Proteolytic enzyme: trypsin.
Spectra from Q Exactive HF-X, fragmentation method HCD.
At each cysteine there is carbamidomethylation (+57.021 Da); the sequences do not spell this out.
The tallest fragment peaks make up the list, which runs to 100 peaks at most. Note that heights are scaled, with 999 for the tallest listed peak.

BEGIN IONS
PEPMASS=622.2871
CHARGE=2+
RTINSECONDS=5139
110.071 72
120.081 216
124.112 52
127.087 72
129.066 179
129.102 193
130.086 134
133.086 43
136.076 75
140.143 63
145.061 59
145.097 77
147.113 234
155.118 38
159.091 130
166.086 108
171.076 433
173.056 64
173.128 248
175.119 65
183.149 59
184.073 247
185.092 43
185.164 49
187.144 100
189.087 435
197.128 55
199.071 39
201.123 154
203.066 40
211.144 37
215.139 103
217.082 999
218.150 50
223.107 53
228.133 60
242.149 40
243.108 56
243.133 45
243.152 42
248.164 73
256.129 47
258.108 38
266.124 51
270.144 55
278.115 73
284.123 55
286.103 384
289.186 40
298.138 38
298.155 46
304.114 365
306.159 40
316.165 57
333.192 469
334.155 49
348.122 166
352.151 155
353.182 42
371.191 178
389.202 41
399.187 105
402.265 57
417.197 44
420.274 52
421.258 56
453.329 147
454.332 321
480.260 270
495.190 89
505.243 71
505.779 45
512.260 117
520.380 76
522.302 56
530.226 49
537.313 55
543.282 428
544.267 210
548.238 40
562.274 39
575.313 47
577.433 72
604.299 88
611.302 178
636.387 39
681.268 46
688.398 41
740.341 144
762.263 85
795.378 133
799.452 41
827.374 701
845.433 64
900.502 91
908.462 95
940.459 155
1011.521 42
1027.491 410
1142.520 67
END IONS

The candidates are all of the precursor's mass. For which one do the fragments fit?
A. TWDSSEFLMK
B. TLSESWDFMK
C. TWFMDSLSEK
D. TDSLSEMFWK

Option D. Per candidate, the matched b and y ions number 2 for A, 3 for B, 3 for C and 12 for D.

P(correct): 99%
Marked peaks: 120.08 is Imm-F, 129.10 is y1-H2O, 130.09 is y1-NH3, 147.11 is y1, 159.09 is Imm-W, 173.13 is internal SL-CO, 189.09 is a2, 199.07 is b2-H2O, 201.12 is internal SL, 203.07 is internal DS, 217.08 is b2, 286.10 is b3-H2O, 304.11 is b3, 306.16 is internal FW-CO, 316.17 is y2-NH3, 333.19 is y2, 334.16 is internal FW, 348.12 is internal SEM, 389.20 is a4, 399.19 is b4-H2O, 417.20 is b4, 480.26 is y3, 495.19 is internal SEMF, 505.24 is y8-H2O++, 611.30 is y4, 740.34 is y5, 827.37 is y6, 940.46 is y7, 1027.49 is y8, 1142.52 is y9